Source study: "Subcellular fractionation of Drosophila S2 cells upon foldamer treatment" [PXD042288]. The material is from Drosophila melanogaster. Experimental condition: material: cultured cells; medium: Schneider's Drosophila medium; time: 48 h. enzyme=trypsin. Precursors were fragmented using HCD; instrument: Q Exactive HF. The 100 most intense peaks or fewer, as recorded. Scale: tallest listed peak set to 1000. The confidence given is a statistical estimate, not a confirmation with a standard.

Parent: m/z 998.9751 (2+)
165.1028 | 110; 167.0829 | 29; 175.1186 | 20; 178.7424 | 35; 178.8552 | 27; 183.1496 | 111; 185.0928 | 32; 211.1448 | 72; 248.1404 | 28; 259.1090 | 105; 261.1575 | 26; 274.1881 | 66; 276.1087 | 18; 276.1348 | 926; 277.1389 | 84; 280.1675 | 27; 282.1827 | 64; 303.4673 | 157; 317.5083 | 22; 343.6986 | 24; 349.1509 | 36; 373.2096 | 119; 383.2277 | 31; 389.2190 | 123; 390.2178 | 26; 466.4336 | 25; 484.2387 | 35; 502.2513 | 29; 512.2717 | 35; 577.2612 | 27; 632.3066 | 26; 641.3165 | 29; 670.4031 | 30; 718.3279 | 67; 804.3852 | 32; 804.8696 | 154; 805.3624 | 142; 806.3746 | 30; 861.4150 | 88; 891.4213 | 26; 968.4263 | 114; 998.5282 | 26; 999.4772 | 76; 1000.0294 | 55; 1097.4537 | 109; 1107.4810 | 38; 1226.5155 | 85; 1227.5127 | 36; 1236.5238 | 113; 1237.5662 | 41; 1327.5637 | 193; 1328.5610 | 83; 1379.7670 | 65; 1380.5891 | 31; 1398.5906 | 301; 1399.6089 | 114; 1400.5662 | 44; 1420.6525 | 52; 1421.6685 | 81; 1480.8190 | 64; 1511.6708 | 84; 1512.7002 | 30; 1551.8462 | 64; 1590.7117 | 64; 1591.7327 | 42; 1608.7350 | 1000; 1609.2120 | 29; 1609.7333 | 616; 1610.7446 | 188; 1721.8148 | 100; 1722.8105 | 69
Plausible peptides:
  FQIPIATEEYSSEEPEK - 99%
Modified residues: none
Formula: C89H133N19O33
Monoisotopic mass: 1995.9313 Da
Error: +2.2 ppm
Share of listed intensity explained: 73%
Backbone bonds with an ion: 12 of 16
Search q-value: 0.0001
Measured neutral mass: 1995.936 Da
Assigned peaks: int(IP-CO) = 183.1496; int(IP) = 211.1448; a2 = 248.1404; b2-NH3 = 259.1090; b2 = 276.1348; b2 M+1 = 277.1389; int(PIA) = 282.1827; y3 = 373.2096; int(PIAT) = 383.2277; b3 = 389.2190; y4-H2O = 484.2387; y4 = 502.2513; int(PIATE) = 512.2717; int(PIATEE) = 641.3165; b6 = 670.4031; y6 = 718.3279; y14++ = 804.8696; y15++ = 861.4150; y8 = 968.4263; y9 = 1097.4537; y10 = 1226.5155; y10 M+1 = 1227.5127; y11 = 1327.5637; y11 M+1 = 1328.5610; y12-H2O = 1380.5891; y12 = 1398.5906; y13 = 1511.6708; y14-H2O = 1590.7117; y14 = 1608.7350; y14 M+1 = 1609.7333; y14 M+2 = 1610.7446; b15 = 1721.8148; b15 M+1 = 1722.8105